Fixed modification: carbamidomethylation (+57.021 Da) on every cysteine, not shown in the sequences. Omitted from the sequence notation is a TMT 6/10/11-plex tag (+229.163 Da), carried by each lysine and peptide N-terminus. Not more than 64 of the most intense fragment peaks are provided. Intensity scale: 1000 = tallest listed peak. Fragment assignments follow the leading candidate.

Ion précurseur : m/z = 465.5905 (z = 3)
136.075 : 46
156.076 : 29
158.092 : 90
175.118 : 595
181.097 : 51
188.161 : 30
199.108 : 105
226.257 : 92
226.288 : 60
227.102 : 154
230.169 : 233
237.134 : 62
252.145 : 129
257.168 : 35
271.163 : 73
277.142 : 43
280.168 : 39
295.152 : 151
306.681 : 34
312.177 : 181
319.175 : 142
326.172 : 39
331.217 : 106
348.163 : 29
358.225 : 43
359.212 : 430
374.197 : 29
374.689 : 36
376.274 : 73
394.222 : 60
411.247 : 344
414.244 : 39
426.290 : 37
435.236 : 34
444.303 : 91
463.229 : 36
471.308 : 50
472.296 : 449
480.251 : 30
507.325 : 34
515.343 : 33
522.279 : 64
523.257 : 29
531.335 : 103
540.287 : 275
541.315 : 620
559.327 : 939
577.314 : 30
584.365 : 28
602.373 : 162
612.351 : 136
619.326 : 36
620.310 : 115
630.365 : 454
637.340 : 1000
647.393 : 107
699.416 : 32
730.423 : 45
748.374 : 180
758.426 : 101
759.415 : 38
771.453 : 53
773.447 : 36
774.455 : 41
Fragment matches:
m/z 175.118: y1 +R
m/z 312.177: y2 +H
m/z 411.247: y3 +V
m/z 540.287: y4 +E
m/z 637.340: y5 +P
m/z 319.175: y5++
m/z 359.212: b1 +E
m/z 472.296: b2 +L
m/z 559.327: b3 +S
m/z 630.365: b4 +A
m/z 758.426: b5 +Q
m/z 158.092: y1-NH3
m/z 295.152: y2-NH3
m/z 394.222: y3-NH3
m/z 522.279: y4-H2O
m/z 523.257: y4-NH3
m/z 619.326: y5-H2O
m/z 620.310: y5-NH3
m/z 748.374: y6-NH3
m/z 374.197: y6-H2O++
m/z 374.689: y6-NH3++
m/z 541.315: b3-H2O
m/z 612.351: b4-H2O
m/z 331.217: a1
m/z 444.303: a2
m/z 531.335: a3
m/z 602.373: a4
m/z 730.423: a5
m/z 199.108: internal PE-CO
m/z 227.102: internal PE
m/z 237.134: internal VH
m/z 326.172: internal PEV
m/z 463.229: internal PEVH
m/z 230.169: tag ion
Ranked matches:
* ELSAQPEVHR, probability 99%
Bonds covered: 9 of 9
From protein: Phosphatidylinositol-3-phosphatase SAC1 (SACM1L, Q9NTJ5)
Location: 175-184
Measured neutral mass: 1393.750 Da

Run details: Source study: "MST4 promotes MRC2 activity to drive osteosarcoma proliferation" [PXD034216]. Organism(s): Homo sapiens. The sample: strain: SaOS-2; material: osteosarcoma cells; tmt mix: MST4 overexpression and empty vector control, three replicates each. Digestion: trypsin. The peptide ions were fragmented by HCD; the mass spectrometer was Orbitrap Fusion.